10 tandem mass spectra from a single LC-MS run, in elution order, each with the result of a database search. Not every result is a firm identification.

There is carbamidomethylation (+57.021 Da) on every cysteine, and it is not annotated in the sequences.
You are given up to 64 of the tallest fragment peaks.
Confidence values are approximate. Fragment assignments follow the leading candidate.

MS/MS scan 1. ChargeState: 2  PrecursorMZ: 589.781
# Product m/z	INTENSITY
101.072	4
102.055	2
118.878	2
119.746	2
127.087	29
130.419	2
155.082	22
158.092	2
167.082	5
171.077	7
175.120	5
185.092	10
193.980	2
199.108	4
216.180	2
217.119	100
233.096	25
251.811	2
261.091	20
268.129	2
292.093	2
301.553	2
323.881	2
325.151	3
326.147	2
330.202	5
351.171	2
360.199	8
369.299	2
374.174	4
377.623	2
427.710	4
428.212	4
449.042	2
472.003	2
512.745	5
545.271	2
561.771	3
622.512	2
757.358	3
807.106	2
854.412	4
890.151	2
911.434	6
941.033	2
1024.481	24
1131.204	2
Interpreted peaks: 101.072: Q immonium | 127.087: a2+ | 155.082: b2+ | 158.092: y1-NH3+ | 175.120: y1+ | 268.129: b3+ | 325.151: b4+ | 360.199: y3+ | 427.710: y8++ | 428.212: y8++ isotope | 512.745: y10++ | 757.358: y7+ | 854.412: y8+ | 911.434: y9+ | 1024.481: y10+
Candidate sequences: {"GPP(ox)GPPGQDGQR": "good"}
Modifications: oxidation on P3; Explained intensity: 36%; Protein match: Bm2854 (Bm2854, A0A0K0J7S1); Organism: Brugia malayi

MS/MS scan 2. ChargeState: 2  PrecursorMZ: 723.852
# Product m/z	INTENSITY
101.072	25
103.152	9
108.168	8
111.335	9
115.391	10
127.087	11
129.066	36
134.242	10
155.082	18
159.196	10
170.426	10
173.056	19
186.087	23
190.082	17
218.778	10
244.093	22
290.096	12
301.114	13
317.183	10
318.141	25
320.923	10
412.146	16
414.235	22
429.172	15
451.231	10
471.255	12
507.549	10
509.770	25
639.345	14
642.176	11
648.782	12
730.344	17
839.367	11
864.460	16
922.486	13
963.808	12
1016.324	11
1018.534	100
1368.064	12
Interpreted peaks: 101.072: a2+ | 127.087: internal PG-CO | 129.066: b2+ | 155.082: internal PG | 173.056: internal DG | 186.087: internal GQ | 244.093: b3+ | 301.114: b4+ | 317.183: y3+ | 412.146: b5-NH3+ | 414.235: y4+ | 429.172: b5+ | 451.231: internal PAGPAG | 471.255: y5+ | 509.770: y12++ | 639.345: y7+ | 864.460: y10+ | 1018.534: y12+
Candidate sequences: {"GADGQPGPAGPAGPP(ox)GK": "fair"}

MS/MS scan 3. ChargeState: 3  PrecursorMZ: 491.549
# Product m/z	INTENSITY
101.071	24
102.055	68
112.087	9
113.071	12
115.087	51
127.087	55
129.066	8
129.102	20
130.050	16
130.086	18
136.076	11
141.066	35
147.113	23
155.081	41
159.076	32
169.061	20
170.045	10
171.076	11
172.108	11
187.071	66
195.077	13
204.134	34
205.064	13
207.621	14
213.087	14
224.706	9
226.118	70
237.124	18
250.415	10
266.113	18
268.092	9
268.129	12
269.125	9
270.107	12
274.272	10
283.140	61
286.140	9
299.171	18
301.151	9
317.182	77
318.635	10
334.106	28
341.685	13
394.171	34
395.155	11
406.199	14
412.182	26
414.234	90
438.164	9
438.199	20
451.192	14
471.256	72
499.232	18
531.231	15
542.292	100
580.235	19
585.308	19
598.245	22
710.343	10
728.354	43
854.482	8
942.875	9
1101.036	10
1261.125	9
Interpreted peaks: 101.071: Q immonium | 102.055: a1+ | 127.087: internal GP-CO | 129.066: internal AG | 129.102: y1-H2O+ | 130.086: y1-NH3+ | 147.113: y1+ | 155.081: internal GP | 159.076: a2+ | 169.061: b2-H2O+ | 171.076: internal P(ox)G | 187.071: b2+ | 204.134: y2+ | 205.064: internal M(ox)G | 207.621: y4++ | 226.118: internal PQ | 266.113: b3-H2O+ | 268.129: internal GPP(ox) | 283.140: internal GPQ | 299.171: y3-H2O+ | 317.182: y3+ | 334.106: internal GEM(ox) | 394.171: b4-H2O+ | 395.155: b4-NH3+ | 406.199: y9-CH4SO++ | 412.182: b4+ | 414.234: y4+ | 438.199: y9++ | 451.192: b5-H2O+ | 471.256: y5+ | 499.232: y11-CH4SO++ | 531.231: y11++ | 542.292: y6+ | 580.235: b6-H2O+ | 598.245: b6+ | 710.343: y8-H2O+ | 728.354: y8+
Candidate sequences: {"EGPQGEM(ox)GEAGPP(ox)GK": "fair"}

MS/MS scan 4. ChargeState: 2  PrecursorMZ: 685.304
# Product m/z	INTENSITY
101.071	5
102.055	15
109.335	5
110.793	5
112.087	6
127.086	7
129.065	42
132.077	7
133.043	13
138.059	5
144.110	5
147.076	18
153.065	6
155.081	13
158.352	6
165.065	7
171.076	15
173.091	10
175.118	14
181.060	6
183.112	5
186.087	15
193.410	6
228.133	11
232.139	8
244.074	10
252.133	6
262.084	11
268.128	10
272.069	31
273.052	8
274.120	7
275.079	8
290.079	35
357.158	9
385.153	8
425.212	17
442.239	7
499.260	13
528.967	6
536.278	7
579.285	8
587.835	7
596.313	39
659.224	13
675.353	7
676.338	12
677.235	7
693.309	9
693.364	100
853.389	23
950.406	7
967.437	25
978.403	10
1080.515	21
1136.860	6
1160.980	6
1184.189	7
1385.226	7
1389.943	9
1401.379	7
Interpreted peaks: 102.055: a1+ | 112.087: R-NH3 immonium | 127.086: internal PG-CO | 133.043: C(cam) immonium | 155.081: internal PG | 171.076: internal P(ox)G | 175.118: y1+ | 228.133: internal IN | 232.139: y2+ | 252.133: internal PPG | 262.084: a2+ | 268.128: internal GPP(ox) | 272.069: b2-H2O+ | 274.120: internal CI | 275.079: internal NC | 290.079: b2+ | 385.153: b3-H2O+ | 425.212: y4-NH3+ | 442.239: y4+ | 499.260: y5+ | 579.285: y6-NH3+ | 596.313: y6+ | 659.224: b5-H2O+ | 676.338: y7-NH3+ | 677.235: b5+ | 693.364: y7+ | 853.389: y8+ | 950.406: y9-NH3+ | 967.437: y9+ | 1080.515: y10+
Candidate sequences: {"ECINCPPGPP(ox)GR": "fair"}

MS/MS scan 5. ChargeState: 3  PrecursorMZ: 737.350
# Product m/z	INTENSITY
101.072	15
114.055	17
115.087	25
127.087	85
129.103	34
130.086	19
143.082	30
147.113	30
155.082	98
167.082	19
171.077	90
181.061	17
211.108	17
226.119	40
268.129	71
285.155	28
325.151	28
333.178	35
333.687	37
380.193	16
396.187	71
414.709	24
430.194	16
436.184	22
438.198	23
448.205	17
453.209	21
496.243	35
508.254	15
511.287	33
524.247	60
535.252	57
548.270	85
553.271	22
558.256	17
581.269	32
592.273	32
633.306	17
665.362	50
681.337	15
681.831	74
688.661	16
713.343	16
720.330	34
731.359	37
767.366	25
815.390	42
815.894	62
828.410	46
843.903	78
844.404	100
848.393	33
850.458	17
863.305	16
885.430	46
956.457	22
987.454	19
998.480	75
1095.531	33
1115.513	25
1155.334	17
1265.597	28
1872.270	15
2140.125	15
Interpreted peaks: 101.072: a2+ | 127.087: internal GP-CO | 129.103: y1-H2O+ | 130.086: y1-NH3+ | 143.082: internal P(ox)G-CO | 147.113: y1+ | 155.082: internal GP | 171.077: internal P(ox)G | 211.108: internal PP(ox) | 226.119: internal PQ | 268.129: internal P(ox)GP | 325.151: internal GPP(ox)G | 333.178: y3+ | 380.193: internal PQGP | 396.187: b5+ | 414.709: y8++ | 430.194: y4-H2O+ | 438.198: internal P(ox)GPP(ox)G | 448.205: y4+ | 453.209: internal P(ox)GPQG | 496.243: internal PP(ox)GLD | 524.247: b6+ | 535.252: internal PP(ox)GPP(ox)G | 548.270: y11++ | 553.271: a7+ | 581.269: b7+ | 633.306: y13++ | 681.831: y14++ | 713.343: y7-H2O+ | 731.359: y7+ | 815.390: y17++ | 815.894: y17++ isotope | 828.410: y8+ | 843.903: y18++ | 844.404: y18++ isotope | 848.393: b10+ | 885.430: y9+ | 956.457: y20++ | 998.480: y10+ | 1095.531: y11+ | 1115.513: b13+ | 1265.597: y13+
Candidate sequences: {"GAP(ox)GPQGPP(ox)GPP(ox)GPP(ox)GPP(ox)GLDGEK": "fair"}

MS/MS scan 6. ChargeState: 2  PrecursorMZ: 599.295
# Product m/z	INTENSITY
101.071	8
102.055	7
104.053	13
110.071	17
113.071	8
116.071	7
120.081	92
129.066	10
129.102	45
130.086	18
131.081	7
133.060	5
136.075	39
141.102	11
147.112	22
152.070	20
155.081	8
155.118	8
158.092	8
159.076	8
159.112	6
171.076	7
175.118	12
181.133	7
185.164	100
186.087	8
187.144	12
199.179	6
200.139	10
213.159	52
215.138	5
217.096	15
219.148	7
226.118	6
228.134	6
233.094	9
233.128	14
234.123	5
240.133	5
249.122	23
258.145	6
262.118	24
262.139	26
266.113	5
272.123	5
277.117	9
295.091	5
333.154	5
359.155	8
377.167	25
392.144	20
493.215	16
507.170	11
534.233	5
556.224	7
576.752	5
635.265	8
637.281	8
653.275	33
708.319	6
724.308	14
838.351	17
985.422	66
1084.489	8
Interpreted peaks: 120.081: F immonium | 129.102: y1-H2O+ | 130.086: y1-NH3+ | 136.075: Y immonium | 147.112: y1+ | 158.092: internal NA-CO | 185.164: a2+ | 186.087: internal NA | 213.159: b2+ | 234.123: internal FN-CO | 249.122: internal P(ox)Y-CO | 262.118: internal FN | 262.139: y2+ | 277.117: internal P(ox)Y | 333.154: internal FNA | 359.155: y3-H2O+ | 377.167: y3+ | 392.144: internal P(ox)YD | 493.215: y8++ | 507.170: internal P(ox)YDD | 534.233: y9-NH3++ | 635.265: y5-H2O+ | 653.275: y5+ | 724.308: y6+ | 838.351: y7+ | 985.422: y8+ | 1084.489: y9+
Candidate sequences: {"IVFNAP(ox)YDDK": "fair"}

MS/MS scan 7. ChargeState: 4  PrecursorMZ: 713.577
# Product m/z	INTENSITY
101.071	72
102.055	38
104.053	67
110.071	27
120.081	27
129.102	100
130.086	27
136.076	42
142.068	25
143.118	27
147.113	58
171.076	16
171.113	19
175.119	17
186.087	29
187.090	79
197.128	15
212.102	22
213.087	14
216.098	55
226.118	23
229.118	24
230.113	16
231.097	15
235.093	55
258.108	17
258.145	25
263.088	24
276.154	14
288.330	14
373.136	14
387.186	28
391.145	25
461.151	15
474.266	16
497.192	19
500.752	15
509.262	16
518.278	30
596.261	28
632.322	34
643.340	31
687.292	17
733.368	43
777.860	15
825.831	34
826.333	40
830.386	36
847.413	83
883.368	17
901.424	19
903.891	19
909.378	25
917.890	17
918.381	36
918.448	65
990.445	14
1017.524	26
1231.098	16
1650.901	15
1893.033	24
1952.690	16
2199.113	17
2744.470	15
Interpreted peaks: 101.071: Q immonium | 102.055: E immonium | 104.053: M immonium | 129.102: y1-H2O+ | 130.086: y1-NH3+ | 143.118: internal AV-CO | 147.113: y1+ | 171.113: internal AV | 186.087: internal AN | 212.102: internal QT-H2O | 213.087: internal TE-H2O | 216.098: internal NT | 229.118: internal DL | 230.113: internal QT | 231.097: internal TE | 235.093: a2+ | 258.108: internal QE | 258.145: y2-H2O+ | 263.088: b2+ | 276.154: y2+ | 373.136: b3-H2O+ | 387.186: y3-H2O+ | 391.145: b3+ | 461.151: internal TEN(deam)D | 500.752: y9-NH3++ | 509.262: y9++ | 518.278: y4+ | 632.322: y5+ | 733.368: y6+ | 825.831: b14++ | 826.333: b14++ isotope | 830.386: y7-NH3+ | 847.413: y7+ | 901.424: y8-NH3+ | 909.378: b16-NH3++ | 917.890: b16++ | 918.448: y8+ | 1017.524: y9+
Candidate sequences: {"MMQTEN(deam)DLDKAQEDLAVANTNLEEK": "fair", "MMQTENDLDKAQ(deam)EDLAVANTNLEEK": "speculative"}

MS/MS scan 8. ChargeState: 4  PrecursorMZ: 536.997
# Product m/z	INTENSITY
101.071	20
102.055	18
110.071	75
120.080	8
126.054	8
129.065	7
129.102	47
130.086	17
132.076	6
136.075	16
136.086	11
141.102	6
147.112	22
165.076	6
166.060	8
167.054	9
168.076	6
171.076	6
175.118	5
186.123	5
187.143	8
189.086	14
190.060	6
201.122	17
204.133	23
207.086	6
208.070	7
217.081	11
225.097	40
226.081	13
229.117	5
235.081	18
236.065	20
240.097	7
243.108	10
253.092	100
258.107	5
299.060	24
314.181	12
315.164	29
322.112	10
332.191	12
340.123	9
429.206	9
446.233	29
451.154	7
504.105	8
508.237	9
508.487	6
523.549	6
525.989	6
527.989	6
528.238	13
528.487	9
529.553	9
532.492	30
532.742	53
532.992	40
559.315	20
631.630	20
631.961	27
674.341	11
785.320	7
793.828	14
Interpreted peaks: 101.071: Q immonium | 102.055: E immonium | 110.071: H immonium | 129.102: y1-H2O+ | 130.086: y1-NH3+ | 147.112: y1+ | 186.123: y2-H2O+ | 189.086: internal SE-CO | 201.122: internal DI-CO | 204.133: y2+ | 217.081: internal SE | 225.097: a2+ | 226.081: b4-H2O++ | 229.117: internal DI | 235.081: b2-H2O+ | 240.097: internal EQ-H2O | 243.108: internal NQ | 253.092: b2+ | 258.107: internal EQ | 314.181: y3-H2O+ | 315.164: y3-NH3+ | 322.112: b3-H2O+ | 332.191: y3+ | 340.123: b3+ | 429.206: y4-NH3+ | 446.233: y4+ | 451.154: b4-H2O+ | 559.315: y5+ | 674.341: y6+
Candidate sequences: {"DHSEQENRKN(deam)ETDINQGK picked at isotope +2": "tentative", "DHSEQEN(deam)RKNETDINQGK picked at isotope +2": "speculative", "DHSEQ(deam)ENRKNETDINQGK picked at isotope +2": "speculative"}
Protein match: BMA-NLP-16, isoform c (Bma-nlp-16, A0A1I9G1J4); Organism: Brugia malayi

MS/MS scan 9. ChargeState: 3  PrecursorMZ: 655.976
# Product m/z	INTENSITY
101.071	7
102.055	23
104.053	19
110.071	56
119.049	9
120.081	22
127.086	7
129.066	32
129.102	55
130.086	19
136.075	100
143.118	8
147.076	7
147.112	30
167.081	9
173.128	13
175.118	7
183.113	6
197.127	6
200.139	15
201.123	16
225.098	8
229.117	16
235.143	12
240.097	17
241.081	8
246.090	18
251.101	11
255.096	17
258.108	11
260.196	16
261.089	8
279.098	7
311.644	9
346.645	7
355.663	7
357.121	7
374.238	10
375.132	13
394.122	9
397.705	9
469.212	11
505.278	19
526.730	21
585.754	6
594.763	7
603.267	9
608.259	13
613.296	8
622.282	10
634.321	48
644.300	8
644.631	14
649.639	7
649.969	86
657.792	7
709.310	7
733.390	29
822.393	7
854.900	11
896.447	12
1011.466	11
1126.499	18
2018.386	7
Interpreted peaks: 101.071: Q immonium | 102.055: a1+ | 104.053: M immonium | 110.071: H immonium | 129.102: y1-H2O+ | 130.086: y1-NH3+ | 136.075: Y immonium | 147.112: y1+ | 173.128: internal SL-CO | 183.113: internal SL-H2O | 201.123: internal SL | 225.098: internal HS | 229.117: internal LD | 240.097: b2-H2O+ | 241.081: b2-NH3+ | 246.090: internal MN | 251.101: internal DY-CO | 258.108: b2+ | 260.196: y2+ | 261.089: internal EM | 279.098: internal DY | 357.121: internal EMN-H2O | 374.238: y3+ | 375.132: internal EMN | 394.122: internal DDY | 505.278: y4+ | 634.321: y5+ | 733.390: y6+ | 896.447: y7+ | 1126.499: y9+
Candidate sequences: {"EQKN(deam)HSLDDYVEMNLK picked at isotope +2": "good"}
Modifications: deamidation on N4; Explained intensity: 59%

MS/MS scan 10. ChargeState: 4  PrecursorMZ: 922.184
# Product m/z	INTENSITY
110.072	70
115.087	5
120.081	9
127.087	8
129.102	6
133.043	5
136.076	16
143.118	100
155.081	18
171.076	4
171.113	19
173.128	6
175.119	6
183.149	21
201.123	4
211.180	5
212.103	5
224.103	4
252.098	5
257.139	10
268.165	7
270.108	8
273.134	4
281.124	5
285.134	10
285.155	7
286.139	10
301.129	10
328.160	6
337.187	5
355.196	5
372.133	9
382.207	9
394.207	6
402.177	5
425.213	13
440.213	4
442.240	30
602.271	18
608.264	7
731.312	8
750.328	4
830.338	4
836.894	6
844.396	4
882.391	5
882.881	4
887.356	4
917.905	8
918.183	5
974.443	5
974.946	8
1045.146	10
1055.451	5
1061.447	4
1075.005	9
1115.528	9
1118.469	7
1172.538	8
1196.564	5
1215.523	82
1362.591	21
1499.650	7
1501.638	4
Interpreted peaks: 110.072: H immonium | 120.081: F immonium | 127.087: internal GP-CO | 133.043: C(cam) immonium | 136.076: Y immonium | 143.118: a2+ | 155.081: internal GP | 171.076: internal P(ox)G | 171.113: b2+ | 173.128: internal SL-CO | 175.119: y1+ | 201.123: internal SL | 212.103: internal PGG | 257.139: internal HF-CO | 268.165: internal GPI | 270.108: internal DGP | 273.134: internal YH-CO | 285.134: internal HF | 285.155: internal IGN | 286.139: b3+ | 301.129: internal YH | 328.160: y3-NH3+ | 372.133: internal PGGC | 382.207: internal PIGN | 402.177: internal TYH | 425.213: y4-NH3+ | 440.213: b5+ | 442.240: y4+ | 602.271: y5+ | 608.264: y11++ | 731.312: y6+ | 750.328: y13++ | 844.396: y7+ | 882.391: y15++ | 917.905: y16++ | 974.443: y17++ | 974.946: y17++ isotope | 1045.146: y30+++ | 1061.447: y9+ | 1115.528: y20-NH3++ | 1118.469: y10+ | 1172.538: y34+++ | 1215.523: y11+ | 1362.591: y12+ | 1499.650: y13+
Candidate sequences: {"GIDGPIGNDGRDGASGVSLLATYHFPGGCIECPP(ox)GR": "speculative"}

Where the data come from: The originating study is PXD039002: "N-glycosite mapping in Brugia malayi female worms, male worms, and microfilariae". The sample originates from Brugia malayi. Experimental condition: material: whole worms; time: adult male; treatment: PNGase F deglycosylation in 18O water; extract: total tryptic peptides (no enrichment). Peptides were generated by digestion with trypsin. Mass spectrometer used: Q Exactive.